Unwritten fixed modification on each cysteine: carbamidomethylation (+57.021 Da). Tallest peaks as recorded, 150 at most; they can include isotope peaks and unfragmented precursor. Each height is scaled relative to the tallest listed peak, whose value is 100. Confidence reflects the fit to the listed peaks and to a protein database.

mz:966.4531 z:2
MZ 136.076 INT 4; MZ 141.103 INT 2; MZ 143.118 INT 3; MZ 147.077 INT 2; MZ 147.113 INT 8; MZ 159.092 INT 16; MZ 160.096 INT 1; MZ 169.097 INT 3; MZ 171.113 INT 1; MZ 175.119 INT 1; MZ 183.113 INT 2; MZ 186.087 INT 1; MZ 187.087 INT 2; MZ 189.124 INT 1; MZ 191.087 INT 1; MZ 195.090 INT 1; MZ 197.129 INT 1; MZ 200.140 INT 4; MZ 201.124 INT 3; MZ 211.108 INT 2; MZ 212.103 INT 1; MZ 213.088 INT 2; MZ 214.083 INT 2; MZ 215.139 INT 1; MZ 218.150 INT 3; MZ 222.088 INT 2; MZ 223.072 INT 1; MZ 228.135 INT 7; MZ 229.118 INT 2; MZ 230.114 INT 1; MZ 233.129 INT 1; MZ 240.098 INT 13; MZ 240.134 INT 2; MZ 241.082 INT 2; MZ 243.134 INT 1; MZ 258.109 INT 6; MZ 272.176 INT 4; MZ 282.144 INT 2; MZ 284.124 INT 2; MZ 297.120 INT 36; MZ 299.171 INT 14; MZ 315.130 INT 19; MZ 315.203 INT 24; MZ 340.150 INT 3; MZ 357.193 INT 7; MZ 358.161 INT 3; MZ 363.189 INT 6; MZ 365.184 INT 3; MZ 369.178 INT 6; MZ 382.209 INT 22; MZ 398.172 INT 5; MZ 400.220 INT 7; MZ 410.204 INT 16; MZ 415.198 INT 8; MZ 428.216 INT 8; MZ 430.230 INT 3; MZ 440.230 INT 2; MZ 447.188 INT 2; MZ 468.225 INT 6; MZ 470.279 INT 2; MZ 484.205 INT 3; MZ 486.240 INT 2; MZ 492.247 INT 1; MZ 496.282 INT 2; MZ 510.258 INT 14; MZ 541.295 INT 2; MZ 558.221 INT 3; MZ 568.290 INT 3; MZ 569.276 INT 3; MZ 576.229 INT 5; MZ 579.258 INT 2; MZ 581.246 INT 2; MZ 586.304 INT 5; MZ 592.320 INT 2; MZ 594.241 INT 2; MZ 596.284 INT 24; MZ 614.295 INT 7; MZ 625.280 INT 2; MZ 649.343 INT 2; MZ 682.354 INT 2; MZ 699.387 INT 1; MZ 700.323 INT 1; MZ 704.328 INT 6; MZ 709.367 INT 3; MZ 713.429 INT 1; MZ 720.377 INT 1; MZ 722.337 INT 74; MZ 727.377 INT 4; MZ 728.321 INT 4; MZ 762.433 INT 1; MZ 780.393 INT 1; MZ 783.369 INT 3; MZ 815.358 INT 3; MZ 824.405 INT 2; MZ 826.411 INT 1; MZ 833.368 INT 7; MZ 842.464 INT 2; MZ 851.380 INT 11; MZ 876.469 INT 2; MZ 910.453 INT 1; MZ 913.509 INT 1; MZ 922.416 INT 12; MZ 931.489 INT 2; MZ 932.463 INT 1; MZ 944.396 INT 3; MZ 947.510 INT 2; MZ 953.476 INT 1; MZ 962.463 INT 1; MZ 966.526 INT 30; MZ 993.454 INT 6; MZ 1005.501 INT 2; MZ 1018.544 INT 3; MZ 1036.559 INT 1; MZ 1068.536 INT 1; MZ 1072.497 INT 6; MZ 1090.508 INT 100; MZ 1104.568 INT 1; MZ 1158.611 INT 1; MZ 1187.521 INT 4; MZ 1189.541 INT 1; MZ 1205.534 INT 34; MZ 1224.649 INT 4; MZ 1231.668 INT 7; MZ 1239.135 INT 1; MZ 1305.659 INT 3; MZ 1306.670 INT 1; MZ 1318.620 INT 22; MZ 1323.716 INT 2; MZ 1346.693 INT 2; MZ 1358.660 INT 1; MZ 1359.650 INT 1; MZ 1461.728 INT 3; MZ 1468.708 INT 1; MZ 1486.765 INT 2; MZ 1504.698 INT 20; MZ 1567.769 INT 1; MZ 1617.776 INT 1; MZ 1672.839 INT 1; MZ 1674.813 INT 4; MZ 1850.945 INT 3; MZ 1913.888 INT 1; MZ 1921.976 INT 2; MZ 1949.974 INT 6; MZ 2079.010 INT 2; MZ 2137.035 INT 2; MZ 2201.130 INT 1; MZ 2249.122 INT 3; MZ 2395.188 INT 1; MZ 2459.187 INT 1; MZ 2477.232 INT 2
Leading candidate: EQGLWLDPAAEPDFSEK
Match confidence: confident
Theoretical neutral mass: 1930.8949 Da | Precursor error: -1.7 ppm | Share of listed intensity explained: 67% | Bond coverage: 14 of 16 | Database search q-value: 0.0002 | Taxon: Streptomyces rimosus | Residues the ladder does not order: E1-Q2, S15-E16
Assignments:
147.113  y1
363.189  y3
510.258  y4
625.280  y5
722.337  y6
851.380  y7
922.416  y8
993.454  y9
1090.508  y10
1205.534  y11
1318.620  y12
1504.698  y13
1617.776  y14
1674.813  y15
258.109  b2
315.130  b3
428.216  b4
614.295  b5
727.377  b6
492.247  y4-18
704.328  y6-18
833.368  y7-18
1072.497  y10-18
1187.521  y11-18
240.098  b2-18
241.082  b2-17
297.120  b3-18
410.204  b4-18
596.284  b5-18
709.367  b6-18
230.114  a2
400.220  a4
699.387  a6
141.103  internal PA-28
143.118  internal GL-28
169.097  internal PA
171.113  internal GL
186.087  internal QG
201.124  internal LD-28
213.088  internal DP
229.118  internal LD
240.134  internal PAA
284.124  internal DPA
299.171  internal QGL
357.193  internal GLW
369.178  internal PAAE
415.198  internal WLD
447.188  internal PDFS
470.279  internal GLWL
576.229  internal PDFSE
159.092  immonium W
160.096  immonium W M+1

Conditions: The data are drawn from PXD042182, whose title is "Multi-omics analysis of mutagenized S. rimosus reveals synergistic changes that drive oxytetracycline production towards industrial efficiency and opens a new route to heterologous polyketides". The sample was prepared from Streptomyces rimosus subsp. rimosus. Sample conditions: material: cells. Proteins were digested with trypsin. MS/MS acquired on Q Exactive HF. The software merged each recognised isotope cluster into one peak at charge 1.